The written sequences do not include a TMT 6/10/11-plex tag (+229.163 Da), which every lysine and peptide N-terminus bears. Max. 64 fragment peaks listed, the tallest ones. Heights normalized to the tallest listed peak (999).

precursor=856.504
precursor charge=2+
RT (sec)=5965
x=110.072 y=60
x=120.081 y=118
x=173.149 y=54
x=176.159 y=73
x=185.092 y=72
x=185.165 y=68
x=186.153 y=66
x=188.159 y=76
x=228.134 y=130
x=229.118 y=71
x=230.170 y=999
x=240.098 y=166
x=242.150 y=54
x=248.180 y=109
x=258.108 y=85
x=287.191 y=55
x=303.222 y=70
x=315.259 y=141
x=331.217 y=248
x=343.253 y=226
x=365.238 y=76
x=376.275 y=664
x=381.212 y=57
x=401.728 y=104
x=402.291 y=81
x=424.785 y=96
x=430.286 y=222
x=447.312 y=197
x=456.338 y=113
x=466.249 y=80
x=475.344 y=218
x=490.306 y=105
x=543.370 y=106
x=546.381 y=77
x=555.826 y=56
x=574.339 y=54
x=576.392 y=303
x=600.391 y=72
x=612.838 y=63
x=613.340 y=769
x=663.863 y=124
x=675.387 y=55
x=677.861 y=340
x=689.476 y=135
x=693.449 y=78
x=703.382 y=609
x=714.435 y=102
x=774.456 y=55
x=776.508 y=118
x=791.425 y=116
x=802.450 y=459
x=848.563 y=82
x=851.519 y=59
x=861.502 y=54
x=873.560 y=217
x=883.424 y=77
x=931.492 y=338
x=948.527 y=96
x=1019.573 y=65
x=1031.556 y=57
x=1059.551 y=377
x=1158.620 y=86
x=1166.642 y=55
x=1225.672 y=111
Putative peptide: TVLGNFSAFVAK
Est. probability: 0.99
Modified residues: only the fixed ones | Chemical formula: C75[13C]8H132N16[15N]2O20 | Monoisotopic mass: 1711.0074 Da | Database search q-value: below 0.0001 | Protein: Albumin (ALB, P35747) | Species: Equus caballus | Observed mass: 1710.993 Da
Peaks accounted for:
  120.081 F immonium
  230.170 cleaved tag
  303.222 a1
  331.217 b1
  376.275 y1
  402.291 a2
  430.286 b2
  447.312 y2
  543.370 b3
  546.381 y3
  600.391 b4
  693.449 y4
  714.435 b5
  851.519 y6
  861.502 b6
  948.527 b7
  1019.573 b8
  1166.642 b9

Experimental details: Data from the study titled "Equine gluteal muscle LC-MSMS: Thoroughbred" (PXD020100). The specimen is from Equus caballus. Sample conditions: strain: Thoroughbred; material: gluteus medius muscle; mixed groups: 5 RER-susceptible and 5 control horses in one TMT11 multiplex. Enzyme used for proteolysis: trypsin. Spectrometer: Q Exactive HF.